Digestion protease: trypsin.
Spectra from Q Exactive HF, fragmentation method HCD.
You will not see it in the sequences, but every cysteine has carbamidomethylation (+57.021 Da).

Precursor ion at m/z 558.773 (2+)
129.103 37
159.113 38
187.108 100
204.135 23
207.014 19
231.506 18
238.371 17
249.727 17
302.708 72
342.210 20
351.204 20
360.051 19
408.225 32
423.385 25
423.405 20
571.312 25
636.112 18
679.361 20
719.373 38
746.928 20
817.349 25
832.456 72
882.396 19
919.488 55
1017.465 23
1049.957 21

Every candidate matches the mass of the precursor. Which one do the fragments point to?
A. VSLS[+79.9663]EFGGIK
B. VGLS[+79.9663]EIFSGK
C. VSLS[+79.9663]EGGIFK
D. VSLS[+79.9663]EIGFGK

D
Matches (b and y ions) = 3 for A, 2 for B, 3 for C and 6 for D.

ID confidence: 99%
Explained peaks:
129.103,y(1)-H2O
159.113,a(2)
187.108,b(2)
204.135,y(2)
351.204,y(3)
408.225,y(4)
719.373,y(7)-H3PO4
817.349,y(7)
832.456,y(8)-H3PO4
919.488,y(9)-H3PO4
1017.465,y(9)